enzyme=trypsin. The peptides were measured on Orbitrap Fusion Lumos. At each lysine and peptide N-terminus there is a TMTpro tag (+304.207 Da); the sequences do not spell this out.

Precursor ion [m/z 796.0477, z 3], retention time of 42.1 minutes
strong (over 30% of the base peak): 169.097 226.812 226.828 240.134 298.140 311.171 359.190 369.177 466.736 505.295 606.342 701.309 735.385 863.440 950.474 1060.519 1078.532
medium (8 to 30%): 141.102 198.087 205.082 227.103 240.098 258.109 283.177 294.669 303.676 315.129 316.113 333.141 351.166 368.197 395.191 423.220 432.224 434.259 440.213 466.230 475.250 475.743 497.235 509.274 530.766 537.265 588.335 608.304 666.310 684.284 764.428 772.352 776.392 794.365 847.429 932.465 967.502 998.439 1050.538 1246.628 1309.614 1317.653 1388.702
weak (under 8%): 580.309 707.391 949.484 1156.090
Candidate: EATEQSQPAAAPEAPAAEQGE (prob. 99%)
Monoisotopic mass: 2385.1257 Da
Precursor mass error: -1.8 ppm
Intensity explained: 69%
Cleavages seen: 14 of 20
Neutral mass: 2385.121 Da
Peak identities:
y(2): 205.082
y(3): 333.141
y(7): 701.309
y(8): 772.352
y(10): 998.439
b(1): 434.259
b(2): 505.295
b(3): 606.342
b(4): 735.385
b(5): 863.440
b(6): 950.474
b(7): 1078.532
b(9): 1246.628
b(10): 1317.653
b(11): 1388.702
y(3)-H2O: 315.129
y(3)-NH3: 316.113
y(7)-NH3: 684.284
b(3)-H2O: 588.335
b(6)-H2O: 932.465
b(7)-H2O: 1060.519
a(4): 707.391
a(7): 1050.538
int PA-CO: 141.102
int PA: 169.097
int PE: 227.103
int EQ-H2O: 240.098
int PAA: 240.134
int EQ: 258.109
int APE: 298.140
int PAAA: 311.171
int AAPE: 369.177
int PEAP: 395.191
int PEAPA: 466.230
int PAAEQ: 497.235
int PAAAPE: 537.265